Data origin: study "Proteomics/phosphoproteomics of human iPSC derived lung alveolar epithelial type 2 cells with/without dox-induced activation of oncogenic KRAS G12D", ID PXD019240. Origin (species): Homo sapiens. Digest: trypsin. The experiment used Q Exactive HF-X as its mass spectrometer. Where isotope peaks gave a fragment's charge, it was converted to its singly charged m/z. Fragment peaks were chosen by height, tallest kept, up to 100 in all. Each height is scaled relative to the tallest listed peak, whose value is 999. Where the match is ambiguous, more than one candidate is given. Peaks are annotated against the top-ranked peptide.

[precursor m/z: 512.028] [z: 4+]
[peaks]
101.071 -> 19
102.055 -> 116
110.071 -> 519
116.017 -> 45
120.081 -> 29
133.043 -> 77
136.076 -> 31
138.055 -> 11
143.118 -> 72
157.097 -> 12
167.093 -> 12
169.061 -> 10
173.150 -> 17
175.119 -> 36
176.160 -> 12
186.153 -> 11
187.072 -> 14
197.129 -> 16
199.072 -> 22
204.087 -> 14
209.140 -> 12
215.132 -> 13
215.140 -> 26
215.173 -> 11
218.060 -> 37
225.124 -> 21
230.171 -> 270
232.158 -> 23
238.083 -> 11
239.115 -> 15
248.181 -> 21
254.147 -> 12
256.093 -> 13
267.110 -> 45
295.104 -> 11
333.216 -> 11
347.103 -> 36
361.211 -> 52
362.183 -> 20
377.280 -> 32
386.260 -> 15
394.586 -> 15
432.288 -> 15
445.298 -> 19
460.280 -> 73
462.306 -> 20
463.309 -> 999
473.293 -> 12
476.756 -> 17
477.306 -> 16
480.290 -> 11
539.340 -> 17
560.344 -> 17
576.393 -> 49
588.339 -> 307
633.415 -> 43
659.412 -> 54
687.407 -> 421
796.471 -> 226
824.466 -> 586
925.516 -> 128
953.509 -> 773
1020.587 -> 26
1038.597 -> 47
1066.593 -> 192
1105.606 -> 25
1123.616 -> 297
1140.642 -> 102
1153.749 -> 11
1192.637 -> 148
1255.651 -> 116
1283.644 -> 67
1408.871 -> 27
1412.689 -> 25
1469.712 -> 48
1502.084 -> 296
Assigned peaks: y2 +SK[+229.1629] at 463.31, y2(2+) at 232.16, y3 +I at 576.39, y4 +G at 633.42, b1 +[+229.1629]-M at 361.21, b2 +V at 460.28, b3 +Q at 588.34, b4 +V at 687.41, b5 +H at 824.47, b6 +E at 953.51, b7 +L at 1066.59, b8 +G at 1123.62, b9 +C[+57.0215] at 1283.64, b10 +E at 1412.69, b11 +G at 1469.71, y2-H2O at 445.30, b8-H2O at 1105.61, a1 at 333.22, a2 at 432.29, a3 at 560.34, a4 at 659.41, a5 at 796.47, a6 at 925.52, a7 at 1038.60, a9 at 1255.65, internal EG-H2O at 169.06, internal EG at 187.07, internal GC[+57.0215] at 218.06, internal HE-CO at 239.12, internal HE at 267.11, internal GC[+57.0215]E at 347.10, immonium Q at 101.07, immonium E at 102.06, immonium H at 110.07, immonium C(cam) at 133.04, cleaved tag at 230.17
Candidates:
1. [+229.1629]-MVQVHELGC[+57.0215]EGISK[+229.1629] | secure, 99%
Theoretical neutral mass: 2044.0851 Da
Bond coverage: 12 of 13
Measured neutral mass: 2044.083 Da
Residues whose order the peaks leave open: S13-K14